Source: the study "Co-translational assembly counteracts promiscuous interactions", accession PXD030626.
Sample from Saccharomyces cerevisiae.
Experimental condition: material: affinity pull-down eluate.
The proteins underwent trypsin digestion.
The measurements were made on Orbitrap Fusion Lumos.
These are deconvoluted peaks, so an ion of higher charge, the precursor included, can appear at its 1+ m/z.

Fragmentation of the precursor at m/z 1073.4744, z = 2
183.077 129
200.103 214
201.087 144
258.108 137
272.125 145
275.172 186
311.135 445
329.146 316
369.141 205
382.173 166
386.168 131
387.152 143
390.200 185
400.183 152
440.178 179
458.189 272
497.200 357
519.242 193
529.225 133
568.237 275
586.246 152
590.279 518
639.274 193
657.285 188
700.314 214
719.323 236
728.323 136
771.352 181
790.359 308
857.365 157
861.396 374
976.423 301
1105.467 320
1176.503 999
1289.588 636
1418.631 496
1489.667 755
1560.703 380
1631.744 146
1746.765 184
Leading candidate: EAQADAAAEIAEDAAEAEDAGK 99%
Modified residues: none
Chemical formula: C86H136N24O40
Calculated monoisotopic mass: 2144.9346 Da
Intensity explained: 89%
Cleavages seen: 18 of 21
From protein: Suppressor protein STM1 (STM1, P39015)
Protein positions: 122-143
Taxon: Saccharomyces cerevisiae
Neutral mass: 2144.934 Da
Residues the ladder does not order: E1-A2, A20-K22
Fragment ions: {"1176.50": "y12", "1489.67": "y15", "1289.59": "y13", "590.28": "y6", "1418.63": "y14", "311.14": "b3-H2O", "1560.70": "y16", "861.40": "y9", "497.20": "b5-H2O", "1105.47": "y11", "329.15": "b3", "790.36": "y8", "976.42": "y10", "568.24": "b6-H2O", "719.32": "y7", "200.10": "int. AQ", "639.27": "b7-H2O", "519.24": "y5", "657.29": "b7", "275.17": "y3", "390.20": "y4", "1746.77": "y18", "382.17": "b4-H2O", "857.37": "b9", "400.18": "b4", "586.25": "b6", "1631.74": "y17", "272.13": "int. AAE", "201.09": "b2", "387.15": "int. AEDA", "258.11": "int. ADA", "728.32": "b8", "386.17": "int. AQAD", "183.08": "b2-H2O"}